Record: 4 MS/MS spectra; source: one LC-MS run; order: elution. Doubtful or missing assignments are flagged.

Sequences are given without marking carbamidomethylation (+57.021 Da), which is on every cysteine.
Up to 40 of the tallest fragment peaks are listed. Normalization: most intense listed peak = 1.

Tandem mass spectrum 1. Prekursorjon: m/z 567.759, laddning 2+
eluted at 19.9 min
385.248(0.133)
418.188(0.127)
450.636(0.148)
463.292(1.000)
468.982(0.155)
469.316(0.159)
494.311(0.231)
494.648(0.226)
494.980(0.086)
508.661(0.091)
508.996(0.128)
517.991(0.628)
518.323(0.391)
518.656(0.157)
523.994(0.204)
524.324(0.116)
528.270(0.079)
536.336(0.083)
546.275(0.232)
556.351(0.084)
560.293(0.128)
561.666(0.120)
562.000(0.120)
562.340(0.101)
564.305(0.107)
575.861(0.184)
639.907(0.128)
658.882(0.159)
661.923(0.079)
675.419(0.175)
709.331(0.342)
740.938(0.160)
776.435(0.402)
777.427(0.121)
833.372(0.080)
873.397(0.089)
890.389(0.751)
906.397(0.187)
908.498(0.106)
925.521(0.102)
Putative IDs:
1. MLGGTDSKYY (90%)
Marked peaks: 560.293: y4, 833.372: y7, 890.389: y8

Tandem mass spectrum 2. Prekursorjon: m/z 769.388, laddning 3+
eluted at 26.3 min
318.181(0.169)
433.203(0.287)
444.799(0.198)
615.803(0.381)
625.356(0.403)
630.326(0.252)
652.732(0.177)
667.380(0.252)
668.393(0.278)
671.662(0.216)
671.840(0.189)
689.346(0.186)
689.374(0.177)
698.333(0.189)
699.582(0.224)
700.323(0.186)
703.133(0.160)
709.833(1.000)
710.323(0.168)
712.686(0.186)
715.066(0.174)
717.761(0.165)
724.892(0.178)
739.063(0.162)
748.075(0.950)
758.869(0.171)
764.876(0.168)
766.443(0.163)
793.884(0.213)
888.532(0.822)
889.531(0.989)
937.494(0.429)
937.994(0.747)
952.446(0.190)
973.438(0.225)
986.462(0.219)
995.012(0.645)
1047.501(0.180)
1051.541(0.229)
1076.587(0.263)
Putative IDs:
1. GM(ox)LDPAEKDEKGMPVTARVVF (90%)
Marked peaks: 888.532: y8, 1076.587: y10, 667.380: y12++, 724.892: y13++, 937.494: y17++, 995.012: y18++, 1051.541: y19++, 973.438: b9, 615.803: b11++, 709.833: b13++, 986.462: y18-NH3++, 710.323: b13++ isotope, 937.994: y17++ isotope

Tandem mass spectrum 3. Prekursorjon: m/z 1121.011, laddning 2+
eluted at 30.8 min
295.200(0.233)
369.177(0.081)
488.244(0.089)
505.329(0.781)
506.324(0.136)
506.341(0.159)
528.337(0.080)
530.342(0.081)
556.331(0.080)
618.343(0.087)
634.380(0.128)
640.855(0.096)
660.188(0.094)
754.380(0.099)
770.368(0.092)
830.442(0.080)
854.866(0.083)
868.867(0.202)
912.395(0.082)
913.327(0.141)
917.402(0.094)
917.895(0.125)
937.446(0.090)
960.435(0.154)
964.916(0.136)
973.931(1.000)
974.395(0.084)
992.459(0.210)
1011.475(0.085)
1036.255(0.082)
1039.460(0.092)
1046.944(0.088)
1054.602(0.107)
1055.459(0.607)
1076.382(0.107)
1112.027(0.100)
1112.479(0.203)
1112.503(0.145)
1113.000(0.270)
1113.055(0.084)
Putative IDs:
1. TEEELARYGGEEEDQPIYL (35%)
Marked peaks: 992.459: b8, 868.867: b15++, 917.402: b16++, 973.931: b17++, 1055.459: b18++, 964.916: b17-H2O++, 1046.944: b18-NH3++, 1112.027: prec-H2O++, 1112.503: prec-NH3++, 917.895: b16++ isotope, 1113.000: prec-NH3++ isotope

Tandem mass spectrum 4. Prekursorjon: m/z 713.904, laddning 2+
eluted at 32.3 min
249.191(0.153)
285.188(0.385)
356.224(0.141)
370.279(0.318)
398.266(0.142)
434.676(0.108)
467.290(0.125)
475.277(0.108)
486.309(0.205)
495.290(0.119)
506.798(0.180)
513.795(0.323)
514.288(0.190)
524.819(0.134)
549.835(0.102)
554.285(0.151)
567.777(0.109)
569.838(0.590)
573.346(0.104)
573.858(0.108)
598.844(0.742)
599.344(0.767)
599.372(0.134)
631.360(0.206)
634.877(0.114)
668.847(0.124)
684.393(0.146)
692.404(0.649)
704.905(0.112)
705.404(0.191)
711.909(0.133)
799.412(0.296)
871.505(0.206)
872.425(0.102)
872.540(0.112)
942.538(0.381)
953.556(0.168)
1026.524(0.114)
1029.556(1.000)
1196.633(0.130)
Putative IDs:
1. AVNISAARGLQDVL (90%)
Marked peaks: 871.505: y8, 942.538: y9, 1029.556: y10, 953.556: b10, 1196.633: b12, 704.905: prec-H2O++, 705.404: prec-NH3++

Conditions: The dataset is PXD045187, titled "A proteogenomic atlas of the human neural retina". The specimen is from Homo sapiens. The sample: material: neural retina; clinical group: healthy (no visual impairment). Protease for the digest: chymotrypsin. The spectra were recorded on timsTOF Pro 2.